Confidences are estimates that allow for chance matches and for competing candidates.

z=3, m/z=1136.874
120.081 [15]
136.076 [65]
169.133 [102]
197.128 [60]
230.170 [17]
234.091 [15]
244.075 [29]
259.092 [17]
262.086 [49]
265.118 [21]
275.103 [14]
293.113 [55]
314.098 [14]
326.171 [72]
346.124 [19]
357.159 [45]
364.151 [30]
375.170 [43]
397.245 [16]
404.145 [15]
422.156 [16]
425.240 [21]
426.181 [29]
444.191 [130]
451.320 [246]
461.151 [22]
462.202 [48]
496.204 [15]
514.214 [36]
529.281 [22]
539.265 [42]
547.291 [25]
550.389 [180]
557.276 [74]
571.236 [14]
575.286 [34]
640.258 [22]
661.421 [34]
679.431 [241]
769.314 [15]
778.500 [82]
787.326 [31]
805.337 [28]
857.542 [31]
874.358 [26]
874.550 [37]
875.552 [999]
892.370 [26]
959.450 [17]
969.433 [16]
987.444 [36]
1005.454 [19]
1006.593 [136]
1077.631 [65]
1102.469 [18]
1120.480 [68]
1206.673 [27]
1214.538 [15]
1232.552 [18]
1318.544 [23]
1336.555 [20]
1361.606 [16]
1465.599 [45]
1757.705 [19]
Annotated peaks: y5 = 875.55 | y1 = 451.32 | y3 = 679.43 | y2 = 550.39 | y6 = 1006.59 | b4-H2O = 444.19 | PV-CO internal = 169.13 | y4 = 778.50 | b5-H2O = 557.28 | PVE internal = 326.17 | y7 = 1077.63 | Y immonium = 136.08 | PV internal = 197.13 | EY internal = 293.11 | b2 = 262.09 | b4 = 462.20 | b3-H2O = 357.16 | b3 = 375.17 | PEGTE internal = 514.21 | b5 = 575.29 | y3-H2O = 661.42 | y5-H2O = 857.54 | YEA internal = 364.15 | b2-H2O = 244.08 | y8 = 1206.67 | a5 = 547.29 | DSEE internal = 461.15 | PVEV internal = 425.24 | EY-CO internal = 265.12 | SEE internal = 346.12 | b12 = 1232.55 | EE internal = 259.09 | b9 = 959.45 | b13-H2O = 1361.61 | EEY internal = 422.16 | b12-H2O = 1214.54 | EEY-H2O internal = 404.15 | F immonium = 120.08 | a2 = 234.09 | PEGTEG internal = 571.24 | EY-H2O internal = 275.10
Leading candidate: C(+57.02)TLSLPEGTEGSFSIDSEEYEAMPVEVK(+304.21) (almost certain, 99%)
Modifications: carbamidomethylation on C1 and a TMTpro tag on K28
Theoretical neutral mass: 3407.5961 Da
Intensity explained: 84%
Backbone bonds with an ion: 14 of 27
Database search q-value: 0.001
Species: Rattus norvegicus
Observed mass: 3407.600 Da

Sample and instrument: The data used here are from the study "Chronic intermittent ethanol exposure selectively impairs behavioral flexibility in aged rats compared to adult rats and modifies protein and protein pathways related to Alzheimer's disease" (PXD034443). The analysed material came from Rattus norvegicus. Recorded for this sample: material: hippocampus; time: young adult (8 weeks old at start); tmt mix: ethanol gavage and water gavage rats; fraction: 9. Protease used: trypsin. The data come from Q Exactive HF.